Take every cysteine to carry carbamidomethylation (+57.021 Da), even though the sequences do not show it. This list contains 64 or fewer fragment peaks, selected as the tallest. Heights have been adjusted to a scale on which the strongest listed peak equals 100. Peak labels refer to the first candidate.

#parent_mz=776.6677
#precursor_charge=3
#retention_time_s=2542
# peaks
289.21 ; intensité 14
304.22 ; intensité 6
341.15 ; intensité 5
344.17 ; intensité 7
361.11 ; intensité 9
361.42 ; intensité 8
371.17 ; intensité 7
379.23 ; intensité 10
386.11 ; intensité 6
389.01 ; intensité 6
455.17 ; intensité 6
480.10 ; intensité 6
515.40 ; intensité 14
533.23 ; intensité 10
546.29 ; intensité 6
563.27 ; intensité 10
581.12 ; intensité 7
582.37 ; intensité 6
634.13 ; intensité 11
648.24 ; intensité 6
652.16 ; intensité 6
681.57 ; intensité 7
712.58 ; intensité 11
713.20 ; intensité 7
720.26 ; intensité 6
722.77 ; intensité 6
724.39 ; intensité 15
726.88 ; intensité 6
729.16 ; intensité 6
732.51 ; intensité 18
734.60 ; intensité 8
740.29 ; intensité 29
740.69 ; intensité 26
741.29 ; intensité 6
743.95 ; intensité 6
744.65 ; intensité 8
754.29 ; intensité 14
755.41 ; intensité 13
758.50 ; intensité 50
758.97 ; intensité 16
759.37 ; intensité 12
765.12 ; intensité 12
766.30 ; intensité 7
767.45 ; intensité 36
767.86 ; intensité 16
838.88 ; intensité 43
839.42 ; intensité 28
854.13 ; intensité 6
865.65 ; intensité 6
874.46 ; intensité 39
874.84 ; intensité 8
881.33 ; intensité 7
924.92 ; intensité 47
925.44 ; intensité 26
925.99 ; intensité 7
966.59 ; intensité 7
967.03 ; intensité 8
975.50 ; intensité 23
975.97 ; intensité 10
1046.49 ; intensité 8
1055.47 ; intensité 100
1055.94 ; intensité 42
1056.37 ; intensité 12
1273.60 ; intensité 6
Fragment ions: {"1055.47": "y19^2", "924.92": "y17^2", "838.88": "y15^2", "874.46": "y16^2", "975.50": "y18^2 or b18-H2O^2", "724.39": "y13^2", "634.13": "b6-H2O", "563.27": "b5-H2O", "533.23": "b10^2", "379.23": "b3 or y10^3", "361.11": "y3 or b3-H2O", "1046.49": "y19-H2O^2", "344.17": "y3-NH3", "881.33": "b8", "966.59": "y18-H2O^2", "581.12": "b5", "720.26": "y6", "726.88": "b14^2", "652.16": "b6", "480.10": "b4"}
Likeliest peptide: AM(ox)CTTANDSPQTASRPFDADR (confidence 90%)
Mods: oxidation on M2
Intensity explained: 40%
From protein: 3-oxoacyl-[acyl-carrier-protein] synthase (AB1Y20_002784, A0AB34JAJ5)
Protein's organism: Prymnesium parvum
Precursor neutral mass: 2326.981 Da
Order not shown by the fragments: A1-M2, C3-T4, N7-D8, S9-P10, Q11-S14, P16-R21

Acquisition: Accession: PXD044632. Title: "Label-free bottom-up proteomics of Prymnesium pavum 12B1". Origin (species): Prymnesium parvum. The protein sample was treated with trypsin for digestion. For these measurements the instrument was Orbitrap Fusion and fragmentation was done by CID. Fragment tolerance: 0.5 m/z.